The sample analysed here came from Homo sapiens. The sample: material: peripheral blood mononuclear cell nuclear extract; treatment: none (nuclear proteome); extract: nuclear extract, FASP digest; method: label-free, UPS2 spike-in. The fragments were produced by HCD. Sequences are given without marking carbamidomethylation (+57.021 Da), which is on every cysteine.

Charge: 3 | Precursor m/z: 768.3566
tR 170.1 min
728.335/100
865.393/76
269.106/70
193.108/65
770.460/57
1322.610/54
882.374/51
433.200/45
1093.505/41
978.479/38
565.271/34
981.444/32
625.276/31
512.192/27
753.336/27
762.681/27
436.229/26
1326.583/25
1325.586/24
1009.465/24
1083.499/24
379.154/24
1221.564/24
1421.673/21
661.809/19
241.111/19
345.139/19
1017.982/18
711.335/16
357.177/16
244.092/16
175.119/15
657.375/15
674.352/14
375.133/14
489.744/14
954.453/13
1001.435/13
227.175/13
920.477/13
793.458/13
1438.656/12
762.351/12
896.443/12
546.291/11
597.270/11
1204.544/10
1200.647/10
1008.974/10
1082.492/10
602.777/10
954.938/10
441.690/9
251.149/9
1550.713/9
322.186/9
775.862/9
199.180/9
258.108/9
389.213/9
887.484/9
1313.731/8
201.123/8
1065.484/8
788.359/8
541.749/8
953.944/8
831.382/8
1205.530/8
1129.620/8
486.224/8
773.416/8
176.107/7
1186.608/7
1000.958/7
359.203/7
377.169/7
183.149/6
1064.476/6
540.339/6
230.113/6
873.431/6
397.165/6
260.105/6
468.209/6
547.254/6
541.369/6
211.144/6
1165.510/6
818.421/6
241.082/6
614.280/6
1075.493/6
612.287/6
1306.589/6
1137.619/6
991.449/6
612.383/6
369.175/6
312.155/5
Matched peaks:
175.12	y1 +R
322.19	y2 +F
436.23	y3 +N
565.27	y4 +E
728.34	y5 +Y
865.39	y6 +H
433.20	y6++
978.48	y7 +L
489.74	y7++
1093.51	y8 +D
547.25	y8++
1221.56	y9 +Q
1322.61	y10 +T
661.81	y10++
1421.67	y11 +V
711.34	y11++
1550.71	y12 +E
775.86	y12++
896.44	y14++ +LQ
953.94	y15++ +D
1017.98	y16++ +Q
1083.50	y17++ +M
269.11	b2 +HM
397.17	b3 +Q
512.19	b4 +D
625.28	b5 +L
753.34	b6 +Q
377.17	b6++
882.37	b7 +E
441.69	b7++
981.44	b8 +V
1082.49	b9 +T
541.75	b9++
1325.59	b11 +QD
1438.66	b12 +L
788.36	b13++ +H
991.45	b16++ +YEN
1075.49	y8-H2O
1204.54	y9-NH3
602.78	y9-NH3++
831.38	y13-NH3++
1008.97	y16-H2O++
1009.47	y16-NH3++
379.15	b3-H2O
1064.48	b9-H2O
597.27	b10-NH3++
241.11	a2
762.35	precursor-H2O+++
762.68	precursor-NH3+++
201.12	internal-VT
230.11	internal-TQ
244.09	internal-QD
251.15	internal-LH
258.11	internal-QE
260.11	internal-MQ
345.14	internal-TQD
357.18	internal-QDL
375.13	internal-MQD
954.45	y15++ isotope
1065.48	b9-H2O isotope
1326.58	b11 isotope
Possible peptides:
1. HMQDLQEVTQDLHYENFR [secure, 99%]
Precursor error: +1.9 ppm | From protein: Septin-2 (SEPTIN2, Q15019) | Residues: 283-300 | Precursor neutral mass: 2302.048 Da